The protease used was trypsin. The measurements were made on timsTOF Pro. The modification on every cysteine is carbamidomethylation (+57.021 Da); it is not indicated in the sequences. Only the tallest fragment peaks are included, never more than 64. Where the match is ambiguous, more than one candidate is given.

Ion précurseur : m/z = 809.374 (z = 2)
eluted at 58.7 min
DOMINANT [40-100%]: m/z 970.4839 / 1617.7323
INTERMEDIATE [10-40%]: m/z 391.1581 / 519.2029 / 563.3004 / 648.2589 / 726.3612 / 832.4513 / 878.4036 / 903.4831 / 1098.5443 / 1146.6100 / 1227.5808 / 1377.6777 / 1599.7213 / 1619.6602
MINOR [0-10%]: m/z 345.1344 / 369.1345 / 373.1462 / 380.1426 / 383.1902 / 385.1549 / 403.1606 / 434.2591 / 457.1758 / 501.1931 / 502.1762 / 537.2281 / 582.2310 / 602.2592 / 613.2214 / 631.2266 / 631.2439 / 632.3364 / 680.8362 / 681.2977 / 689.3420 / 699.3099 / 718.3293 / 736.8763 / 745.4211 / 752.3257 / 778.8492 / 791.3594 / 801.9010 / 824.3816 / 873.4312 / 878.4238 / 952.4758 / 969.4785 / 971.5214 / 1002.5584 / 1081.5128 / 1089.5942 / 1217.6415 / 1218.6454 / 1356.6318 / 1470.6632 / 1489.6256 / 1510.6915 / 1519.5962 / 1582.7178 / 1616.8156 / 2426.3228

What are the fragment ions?
  373.1462 b3-H2O
  380.1426 internal YES
  391.1581 b3
  434.2591 y4
  501.1931 internal NEEQ
  537.2281 internal PFYE
  563.3004 y5
  631.2266 b5-NH3
  648.2589 b5
  726.3612 y6
  873.4312 y7
  952.4758 y8-H2O
  970.4839 y8
  1081.5128 y9-NH3
  1098.5443 y9
  1227.5808 y10
  1356.6318 y11
  1470.6632 y12
  1617.7323 precursor

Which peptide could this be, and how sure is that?
1) FNEEQPFYESLSK: 0.99

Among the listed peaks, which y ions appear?
y4, y5, y6, y7, y8, y9, y10, y11 and y12.

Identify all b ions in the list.
b3 and b5.

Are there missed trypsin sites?
Count: 0.